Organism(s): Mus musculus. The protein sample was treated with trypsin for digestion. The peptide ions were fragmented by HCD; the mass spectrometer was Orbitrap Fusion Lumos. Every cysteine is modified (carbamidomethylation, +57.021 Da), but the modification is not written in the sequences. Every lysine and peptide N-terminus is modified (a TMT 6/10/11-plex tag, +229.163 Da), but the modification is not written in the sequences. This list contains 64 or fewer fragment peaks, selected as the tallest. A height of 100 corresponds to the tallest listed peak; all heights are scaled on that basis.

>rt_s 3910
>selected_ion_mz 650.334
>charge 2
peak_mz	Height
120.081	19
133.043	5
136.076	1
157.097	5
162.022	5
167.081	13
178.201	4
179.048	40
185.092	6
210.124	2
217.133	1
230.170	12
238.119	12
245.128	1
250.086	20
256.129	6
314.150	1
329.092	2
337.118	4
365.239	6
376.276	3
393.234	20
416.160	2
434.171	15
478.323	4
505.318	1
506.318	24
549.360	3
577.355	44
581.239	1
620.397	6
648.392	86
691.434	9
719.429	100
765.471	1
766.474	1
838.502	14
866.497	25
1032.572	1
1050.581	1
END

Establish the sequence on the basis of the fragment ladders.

The precursor m/z of 650.334 at charge 2+ translates to a neutral mass of 1298.653 Da.

From the C-terminus, the y series, with water plus one proton (19.018) as its origin:
y1 179.048: +160.030 = C(+57.02)
y2 250.086: +71.038 = A
y3 337.118: +87.032 = S
y4 434.171: +97.053 = P
y5 581.239: +147.068 = F
Delta mass, final y ion to intact peptide (MH+): 718.42 = an unresolved gap

The b-ion series, read from the N-terminus, with a start of 1.007 (one proton):
b1 393.234: +392.227 = Y with the terminal +229.16
b2 506.318: +113.084 = L/I
b3 577.355: +71.037 = A
b4 648.392: +71.037 = A
b5 719.429: +71.037 = A
b6 866.497: +147.068 = F
b8 1050.581: +184.084 = a mass that would fit P + S
From the last b ion up to MH+ less water: 231.07 = a mass that would fit A + C(+57.02)

For the matched peptide, YLAAAFPSAC, the calculated mass is 1298.653 Da. The ladders do not distinguish L from I.

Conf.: 99%
Fragment ions: 179.048 y1+ +C; 250.086 y2+ +A; 337.118 y3+ +S; 434.171 y4+ +P; 581.239 y5+ +F; 393.234 b1+ +Y; 506.318 b2+ +L; 577.355 b3+ +A; 648.392 b4+ +A; 719.429 b5+ +A; 866.497 b6+ +F; 1050.581 b8+ +PS; 416.160 y4-H2O+; 1032.572 b8-H2O+; 365.239 a1+; 478.323 a2+; 549.360 a3+; 620.397 a4+; 691.434 a5+; 838.502 a6+; 157.097 internal-PS-CO; 167.081 internal-PS-H2O; 185.092 internal-PS; 217.133 internal-FP-CO; 238.119 internal-PSA-H2O; 245.128 internal-FP; 256.129 internal-PSA; 120.081 F immonium; 133.043 C(cam) immonium; 136.076 Y immonium; 230.170 tag ion